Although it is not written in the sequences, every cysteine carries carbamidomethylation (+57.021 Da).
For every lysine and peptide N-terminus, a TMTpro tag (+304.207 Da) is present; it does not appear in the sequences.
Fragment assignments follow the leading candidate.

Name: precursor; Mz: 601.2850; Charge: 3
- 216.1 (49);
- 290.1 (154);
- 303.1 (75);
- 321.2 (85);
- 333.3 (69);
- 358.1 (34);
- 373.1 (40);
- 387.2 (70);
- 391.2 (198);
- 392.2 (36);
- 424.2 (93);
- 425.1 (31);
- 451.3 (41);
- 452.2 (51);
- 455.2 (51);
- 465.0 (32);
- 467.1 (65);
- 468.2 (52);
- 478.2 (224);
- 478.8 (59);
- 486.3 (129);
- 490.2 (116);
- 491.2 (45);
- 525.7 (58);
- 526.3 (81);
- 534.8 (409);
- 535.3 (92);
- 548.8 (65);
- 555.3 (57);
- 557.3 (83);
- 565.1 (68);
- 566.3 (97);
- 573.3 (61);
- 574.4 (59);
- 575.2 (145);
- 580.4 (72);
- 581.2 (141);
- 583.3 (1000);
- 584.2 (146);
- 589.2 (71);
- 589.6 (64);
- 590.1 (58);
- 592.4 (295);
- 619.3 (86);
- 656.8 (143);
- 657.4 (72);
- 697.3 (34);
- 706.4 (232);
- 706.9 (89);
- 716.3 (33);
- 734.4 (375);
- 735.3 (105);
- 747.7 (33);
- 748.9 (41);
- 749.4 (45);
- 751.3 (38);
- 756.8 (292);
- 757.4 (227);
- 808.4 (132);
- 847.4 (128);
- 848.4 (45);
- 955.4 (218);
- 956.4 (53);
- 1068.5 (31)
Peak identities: {"y2": 290.1, "y3": 391.2, "y4": 490.2, "y5": 619.3, "y6": 734.4, "y7": 847.4, "y7(2+)": 424.2, "y9(2+)": 526.3, "b4": 751.3, "b5": 808.4, "b6": 955.4, "b6(2+)": 478.2, "b7": 1068.5, "b7(2+)": 534.8, "b8(2+)": 592.4, "b9(2+)": 656.8, "b10(2+)": 706.4, "b11(2+)": 756.8, "y3-H2O": 373.1, "y6-H2O": 716.3, "b8-H2O(2+)": 583.3, "b10-H2O(2+)": 697.3, "y4 isotope": 491.2, "y6 isotope": 735.3, "y7 isotope": 848.4, "b6 isotope": 956.4}
Sequence: DESDGFIDEVTDR - 99%
Calculated monoisotopic mass: 1800.8338 Da
Precursor error: -0.4 ppm
Explained intensity: 62%
Bond coverage: 8 of 12
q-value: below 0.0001
Source protein: Threonine synthase (KY5_5473, A0A291QFK9)
Residues: 258-270
Protein's organism: Streptomyces formicae
Observed mass: 1800.833 Da

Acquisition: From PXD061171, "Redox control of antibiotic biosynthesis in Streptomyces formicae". The material is from Streptomyces formicae. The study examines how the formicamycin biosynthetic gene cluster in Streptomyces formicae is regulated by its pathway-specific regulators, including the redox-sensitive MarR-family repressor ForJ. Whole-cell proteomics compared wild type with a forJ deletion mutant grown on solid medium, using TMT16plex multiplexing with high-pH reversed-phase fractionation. Conditions of this sample: material: whole-cell biomass; medium: SFM agar; time: 5 days growth. The digestion used trypsin. Instrument: Orbitrap Eclipse; fragmentation: CID. The fragment scans are low resolution (about ±0.5 m/z).